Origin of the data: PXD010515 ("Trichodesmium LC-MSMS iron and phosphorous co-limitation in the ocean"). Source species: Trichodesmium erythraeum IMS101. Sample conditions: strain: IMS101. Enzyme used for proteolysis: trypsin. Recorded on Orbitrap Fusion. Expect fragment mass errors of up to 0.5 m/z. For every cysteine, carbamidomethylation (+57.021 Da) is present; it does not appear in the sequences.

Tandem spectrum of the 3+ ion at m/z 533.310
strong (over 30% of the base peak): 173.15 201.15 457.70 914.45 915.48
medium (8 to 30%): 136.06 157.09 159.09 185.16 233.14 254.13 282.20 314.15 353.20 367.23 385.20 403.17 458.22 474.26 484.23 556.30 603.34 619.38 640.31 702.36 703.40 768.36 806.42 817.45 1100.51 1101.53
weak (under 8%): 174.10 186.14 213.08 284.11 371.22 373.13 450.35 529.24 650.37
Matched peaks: 173.15 is a2, 201.15 is b2, 314.15 is b3, 367.23 is b4-H2O, 385.20 is b4, 403.17 is y3, 457.70 is y8^2, 474.26 is y4, 603.34 is y5, 702.36 is y6, 703.40 is y6 isotope, 817.45 is y7, 914.45 is y8, 915.48 is y8 isotope, 1100.51 is y10
Candidate: TVLALSVPDVEAQKK 99%
Modifications: none | Calculated monoisotopic mass: 1596.9087 Da | Intensity explained: 62% | Backbone bonds with an ion: 10 of 14 | Residues whose order the peaks leave open: T1-V2, S6-V7, Q13-K15